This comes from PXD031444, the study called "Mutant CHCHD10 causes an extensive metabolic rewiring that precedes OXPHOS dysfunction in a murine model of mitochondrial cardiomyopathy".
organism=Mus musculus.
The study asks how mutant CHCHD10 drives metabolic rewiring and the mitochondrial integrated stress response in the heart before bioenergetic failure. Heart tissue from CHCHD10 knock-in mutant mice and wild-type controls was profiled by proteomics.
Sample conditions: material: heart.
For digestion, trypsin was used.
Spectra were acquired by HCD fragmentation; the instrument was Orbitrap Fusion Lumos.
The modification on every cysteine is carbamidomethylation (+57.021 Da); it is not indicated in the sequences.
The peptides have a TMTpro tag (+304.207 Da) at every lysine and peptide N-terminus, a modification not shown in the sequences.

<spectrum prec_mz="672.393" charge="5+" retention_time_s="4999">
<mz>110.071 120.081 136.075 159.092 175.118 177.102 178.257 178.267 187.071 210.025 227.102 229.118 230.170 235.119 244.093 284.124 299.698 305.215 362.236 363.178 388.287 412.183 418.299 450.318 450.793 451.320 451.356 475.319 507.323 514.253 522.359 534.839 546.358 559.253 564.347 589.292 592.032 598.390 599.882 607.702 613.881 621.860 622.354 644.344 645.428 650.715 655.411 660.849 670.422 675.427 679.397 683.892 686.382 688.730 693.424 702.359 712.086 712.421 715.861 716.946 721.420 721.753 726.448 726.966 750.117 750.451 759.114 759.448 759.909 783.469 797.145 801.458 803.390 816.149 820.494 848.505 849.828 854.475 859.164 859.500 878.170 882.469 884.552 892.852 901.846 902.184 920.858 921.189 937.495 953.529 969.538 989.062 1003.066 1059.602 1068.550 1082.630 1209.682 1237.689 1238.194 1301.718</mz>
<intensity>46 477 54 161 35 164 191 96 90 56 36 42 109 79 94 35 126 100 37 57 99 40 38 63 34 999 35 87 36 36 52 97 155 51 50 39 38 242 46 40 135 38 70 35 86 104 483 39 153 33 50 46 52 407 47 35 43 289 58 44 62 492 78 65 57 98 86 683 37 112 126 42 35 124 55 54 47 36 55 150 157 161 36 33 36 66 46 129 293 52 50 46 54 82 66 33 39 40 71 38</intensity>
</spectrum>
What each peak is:
451.320: y1 +K
598.390: y2 +F
299.698: y2^2
655.411: y3 +G
726.448: y4 +A
783.469: y5 +G
969.538: y7 +GE
362.236: b1 +G
475.319: b2 +I
546.358: b3 +A
693.424: b4 +F
937.495: b6 +ED
607.702: b11^3
650.715: b12^3 +E
688.730: b13^3 +N
721.753: b14^3 +V
759.448: b15^3 +L
797.145: b16^3 +I
816.149: b17^3 +G
859.164: b18^3 +E
878.170: b19^3 +G
901.846: b20^3 +A
920.858: b21^3 +G
686.382: b10-NH3^2
187.071: int. GE
244.093: int. EN
120.081: Imm-F
305.215: tag ion
859.500: b18^3 isotope
902.184: b20^3 isotope
921.189: b21^3 isotope
Peptide call: GIAFEDVRVPKENVLIGEGAGFK (prob. 99%)
PTMs: only the fixed ones
Molecular formula: C135[13C]21H252N32[15N]6O42
Calculated mass: 3356.9278 Da
From protein: Medium-chain specific acyl-CoA dehydrogenase, mitochondrial (Acadm, P45952)
Protein positions: 249-271
Residues whose order the peaks leave open: E5-D6, V7-K11